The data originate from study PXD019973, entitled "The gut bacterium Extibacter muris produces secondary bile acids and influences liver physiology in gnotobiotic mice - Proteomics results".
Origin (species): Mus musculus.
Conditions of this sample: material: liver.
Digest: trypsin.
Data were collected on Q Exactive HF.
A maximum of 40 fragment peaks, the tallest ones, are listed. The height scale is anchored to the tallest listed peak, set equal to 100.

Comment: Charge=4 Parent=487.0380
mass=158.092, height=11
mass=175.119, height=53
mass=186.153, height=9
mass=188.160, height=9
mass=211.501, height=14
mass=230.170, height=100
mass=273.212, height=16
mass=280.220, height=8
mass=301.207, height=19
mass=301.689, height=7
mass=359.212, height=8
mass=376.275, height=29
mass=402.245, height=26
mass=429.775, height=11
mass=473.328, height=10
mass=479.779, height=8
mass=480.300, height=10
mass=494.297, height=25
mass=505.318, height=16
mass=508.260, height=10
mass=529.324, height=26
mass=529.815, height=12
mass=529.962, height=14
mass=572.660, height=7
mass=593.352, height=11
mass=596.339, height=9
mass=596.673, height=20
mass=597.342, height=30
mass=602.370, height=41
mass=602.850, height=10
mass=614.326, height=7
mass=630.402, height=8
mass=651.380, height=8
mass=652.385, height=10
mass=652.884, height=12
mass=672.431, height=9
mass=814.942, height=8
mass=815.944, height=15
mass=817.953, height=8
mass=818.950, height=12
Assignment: (tmt)-AAK(tmt)EEAERPEK(tmt) [99%]
Modified residues: a TMT 6/10/11-plex tag on the N-terminus, a TMT 6/10/11-plex tag on K3 and a TMT 6/10/11-plex tag on K11
Elemental formula: C76[13C]12H148N19[15N]3O26
Theoretical neutral mass: 1944.1249 Da
Precursor error: -1.0 ppm
Intensity explained: 42%
Bonds covered: 7 of 10
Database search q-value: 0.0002
Protein match: Glucosidase 2 subunit beta (Prkcsh, O08795)
Protein positions: 178-188
Order not shown by the fragments: A2-E4, E7-R8
Interpreted peaks: 230.170: whole tag | 273.212: a1 | 301.207: b1 | 301.689: y3++ | 376.275: y1 | 429.775: b4++ | 479.779: y6++ | 494.297: b5++ | 505.318: y2 | 529.815: b6++ | 602.370: y3